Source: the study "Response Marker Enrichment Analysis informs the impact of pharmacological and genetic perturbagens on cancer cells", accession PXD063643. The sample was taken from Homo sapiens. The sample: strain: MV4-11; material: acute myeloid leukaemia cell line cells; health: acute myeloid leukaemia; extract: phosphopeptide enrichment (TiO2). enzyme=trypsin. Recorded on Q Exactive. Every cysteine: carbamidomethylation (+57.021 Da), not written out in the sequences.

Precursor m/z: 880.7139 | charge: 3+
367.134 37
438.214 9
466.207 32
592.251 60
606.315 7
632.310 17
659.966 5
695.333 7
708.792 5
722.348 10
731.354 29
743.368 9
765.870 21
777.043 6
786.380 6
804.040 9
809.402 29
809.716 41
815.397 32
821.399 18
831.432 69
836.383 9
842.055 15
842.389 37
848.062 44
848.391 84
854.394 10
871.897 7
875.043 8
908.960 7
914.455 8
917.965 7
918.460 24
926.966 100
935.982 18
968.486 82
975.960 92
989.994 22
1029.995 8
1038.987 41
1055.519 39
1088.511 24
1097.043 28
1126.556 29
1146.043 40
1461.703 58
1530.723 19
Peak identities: 606.315 y5, 743.368 y6 +H, 968.486 y8 +PQ, 1055.519 y9 +S, 1126.556 y10 +A, 632.310 y11++ +H, 1461.703 y13 +PT, 731.354 y13++, 975.960 y17++, 367.134 b3 +DHN, 466.207 b4 +V, 854.394 y7-NH3, 722.348 y13-H2O++, 1530.723 y14-H3PO4, 765.870 y14-H3PO4++, 926.966 y17-H3PO4++, 1038.987 y19-H3PO4++, 1088.511 y20-H3PO4++, 592.251 b6-H3PO4, 914.455 b9-H3PO4, 836.383 b16-H3PO4++, 438.214 a4, 848.062 precursor-H3PO4+++, 875.043 precursor-NH3+++, 848.391 precursor-H3PO4+++ 13C
ID: DHNVGS[+79.9663]PPKS[+79.9663]PTHASPQHTQTEK 0.99
Modifications: phosphorylation on S6 and phosphorylation on S10; Molecular formula: C104H164N34O43P2; Error: +1.2 ppm; Intensity explained: 67%; Order not fixed by the main ion series: D1-N3, G5-S6, P7-S10, P11-T12, P16-Q17, T19-K23